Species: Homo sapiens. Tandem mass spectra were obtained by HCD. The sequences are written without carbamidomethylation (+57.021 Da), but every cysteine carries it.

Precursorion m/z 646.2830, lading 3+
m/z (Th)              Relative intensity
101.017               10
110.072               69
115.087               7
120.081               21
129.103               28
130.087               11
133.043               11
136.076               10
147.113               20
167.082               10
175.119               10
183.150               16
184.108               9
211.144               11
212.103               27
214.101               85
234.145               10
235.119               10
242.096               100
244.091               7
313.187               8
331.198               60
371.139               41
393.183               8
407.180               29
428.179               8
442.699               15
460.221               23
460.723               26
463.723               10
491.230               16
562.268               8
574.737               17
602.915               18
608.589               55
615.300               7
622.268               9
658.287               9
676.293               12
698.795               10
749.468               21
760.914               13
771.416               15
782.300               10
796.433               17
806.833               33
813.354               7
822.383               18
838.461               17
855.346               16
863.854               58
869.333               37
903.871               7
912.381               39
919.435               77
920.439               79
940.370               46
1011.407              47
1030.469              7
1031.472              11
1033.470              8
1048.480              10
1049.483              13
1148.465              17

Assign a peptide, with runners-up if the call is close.
#1 IPNSETFHAASCMCPSK (99%)

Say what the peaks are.
147.113 (y1), 234.145 (y2), 331.198 (y3), 491.230 (y4), 622.268 (y5), 782.300 (y6), 869.333 (y7), 940.370 (y8), 1011.407 (y9), 1148.465 (y10), 574.737 (y10++), 698.795 (y12++), 806.833 (y14++), 863.854 (y15++), 912.381 (y16++), 608.589 (y16+++), 211.144 (b2), 463.723 (b8++), 658.287 (b12++), 129.103 (y1-H2O), 130.087 (y1-NH3), 313.187 (y3-H2O), 855.346 (y15-NH3++), 903.871 (y16-NH3++), 183.150 (a2), 184.108 (PN-CO internal), 212.103 (PN internal), 428.179 (PNSE internal), 676.293 (PNSETF internal), 110.072 (Imm-H), 120.081 (Imm-F), 133.043 (Imm-C(cam))